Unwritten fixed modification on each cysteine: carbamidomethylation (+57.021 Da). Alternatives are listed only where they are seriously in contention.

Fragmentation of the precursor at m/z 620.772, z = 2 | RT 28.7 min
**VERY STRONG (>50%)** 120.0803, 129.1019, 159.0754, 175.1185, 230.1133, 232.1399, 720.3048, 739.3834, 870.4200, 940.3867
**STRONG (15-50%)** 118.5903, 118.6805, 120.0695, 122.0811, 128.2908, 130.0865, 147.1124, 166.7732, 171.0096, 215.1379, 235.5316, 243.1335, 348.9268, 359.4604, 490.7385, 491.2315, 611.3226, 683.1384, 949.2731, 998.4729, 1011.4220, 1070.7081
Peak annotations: y1 = 175.1185, y2 = 232.1399, y7 = 720.3048, y9 = 940.3867, y10 = 1011.4220, b2 = 159.0754, b3 = 230.1133
Best candidate: TGAAGYMQGDGGR
Probability correct: 0.99
Mods: none | Chemical formula: C49H77N17O19S | Calculated mass: 1239.5302 Da | Explained intensity: 32% | Organism: Marchantia polymorpha | Observed mass: 1239.529 Da | Order taken from the database: T1-G2, G5-Y6, M7-G11

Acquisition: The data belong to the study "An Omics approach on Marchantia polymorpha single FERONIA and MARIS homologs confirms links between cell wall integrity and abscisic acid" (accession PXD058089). Source organism: Marchantia polymorpha. The sample: run type: fraction series; material: thallus with rhizoids; pooled conditions: Tak-1, Tak-2, Mpfer-1, Mpmri-1; extract: strong cation exchange fractionation; fraction: SCX fraction 6. The sample was digested using trypsin. Fragmentation by HCD; spectra measured on Q Exactive Plus.